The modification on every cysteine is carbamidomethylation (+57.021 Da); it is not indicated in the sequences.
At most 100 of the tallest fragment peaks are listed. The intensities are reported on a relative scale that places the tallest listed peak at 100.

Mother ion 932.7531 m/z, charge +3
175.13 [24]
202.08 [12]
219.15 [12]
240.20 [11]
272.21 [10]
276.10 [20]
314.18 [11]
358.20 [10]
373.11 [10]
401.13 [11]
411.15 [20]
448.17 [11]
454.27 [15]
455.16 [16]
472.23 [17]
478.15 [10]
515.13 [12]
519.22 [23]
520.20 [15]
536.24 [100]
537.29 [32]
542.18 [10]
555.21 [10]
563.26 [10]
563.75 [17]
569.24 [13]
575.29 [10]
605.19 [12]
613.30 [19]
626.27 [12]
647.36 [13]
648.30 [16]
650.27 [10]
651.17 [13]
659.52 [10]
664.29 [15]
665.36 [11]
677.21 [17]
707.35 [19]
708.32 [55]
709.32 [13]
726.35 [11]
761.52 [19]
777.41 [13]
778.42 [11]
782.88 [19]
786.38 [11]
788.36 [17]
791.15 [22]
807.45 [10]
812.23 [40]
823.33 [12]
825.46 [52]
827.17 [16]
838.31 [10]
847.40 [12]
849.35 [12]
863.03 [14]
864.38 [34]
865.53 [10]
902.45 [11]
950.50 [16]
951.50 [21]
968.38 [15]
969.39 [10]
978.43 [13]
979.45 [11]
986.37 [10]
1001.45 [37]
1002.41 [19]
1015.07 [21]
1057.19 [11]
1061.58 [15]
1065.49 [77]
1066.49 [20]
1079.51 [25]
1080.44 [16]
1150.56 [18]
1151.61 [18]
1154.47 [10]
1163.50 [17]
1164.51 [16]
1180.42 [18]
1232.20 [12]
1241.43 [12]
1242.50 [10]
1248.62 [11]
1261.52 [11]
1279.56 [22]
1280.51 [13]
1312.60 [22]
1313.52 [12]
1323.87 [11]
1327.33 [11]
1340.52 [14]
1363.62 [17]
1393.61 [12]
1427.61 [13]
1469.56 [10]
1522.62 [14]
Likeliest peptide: YEDERFENASVEFDSNSLQPTYR
Match probability: 0.99
Runners-up: none close
Mods: none | Formula: C121H174N32O45 | Theoretical neutral mass: 2795.2311 Da | Bonds covered: 13 of 22 | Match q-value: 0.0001 | Source protein: Endonuclease MutS2 (mutS2, Q10ZB7) | Residues: 516-538 | Order not fixed by the main ion series: Y1-N8, P20-Y22
What each peak is: 175.13 [y1] | 519.22 [y4-17 or b4-18] | 536.24 [y4] | 537.29 [y4 isotope] | 542.18 [b8(2+)] | 664.29 [y5] | 777.41 [y6] | 823.33 [b6-17] | 847.40 [y7-17] | 864.38 [y7] | 865.53 [y7 isotope] | 978.43 [y8] | 1001.45 [b17-18(2+)] | 1065.49 [y9] | 1066.49 [y9 isotope] | 1154.47 [b9] | 1163.50 [y10-17] | 1180.42 [y10] | 1241.43 [b10] | 1242.50 [b10 isotope] | 1340.52 [b11] | 1469.56 [b12]

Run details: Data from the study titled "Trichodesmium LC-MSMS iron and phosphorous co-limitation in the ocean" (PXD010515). This one is from Trichodesmium erythraeum IMS101. Sample details: strain: IMS101. Enzyme: trypsin. The mass spectrometer was Orbitrap Fusion. Expect fragment mass errors of up to 0.5 m/z.